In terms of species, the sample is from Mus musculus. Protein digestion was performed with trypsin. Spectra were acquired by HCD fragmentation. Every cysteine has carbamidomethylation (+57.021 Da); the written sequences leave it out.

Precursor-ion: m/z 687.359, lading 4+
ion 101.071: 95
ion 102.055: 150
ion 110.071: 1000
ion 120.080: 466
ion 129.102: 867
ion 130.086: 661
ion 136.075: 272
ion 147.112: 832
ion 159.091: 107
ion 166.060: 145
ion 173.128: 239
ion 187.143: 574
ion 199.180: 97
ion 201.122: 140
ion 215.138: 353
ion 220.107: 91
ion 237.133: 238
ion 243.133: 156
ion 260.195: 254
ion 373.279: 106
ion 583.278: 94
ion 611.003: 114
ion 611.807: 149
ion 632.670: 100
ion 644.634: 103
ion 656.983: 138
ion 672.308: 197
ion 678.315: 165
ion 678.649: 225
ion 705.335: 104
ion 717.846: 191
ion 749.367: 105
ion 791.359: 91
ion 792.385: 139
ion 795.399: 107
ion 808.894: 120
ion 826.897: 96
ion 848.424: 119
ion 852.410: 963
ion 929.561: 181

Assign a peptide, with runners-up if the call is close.
VHAIRCDVRDPDM[+15.9949]VHNTVLELIK
Confidence: high, 99%
Lower-ranked matches: n/a

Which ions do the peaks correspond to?
102.055 immonium E, 110.071 immonium H, 129.102 y1-H2O, 130.086 y1-NH3, 147.112 y1, 173.128 int. TV-CO, 187.143 y3^2+, 201.122 int. TV, 215.138 int. LE-CO, 237.133 b2, 243.133 int. LE, 260.195 y2, 373.279 y3, 611.807 b10^2+, 644.634 b16^3+, 678.315 b17^3+, 678.649 b17^3+ 13C, 717.846 b12^2+, 791.359 b13^2+, 852.410 b7, 929.561 y8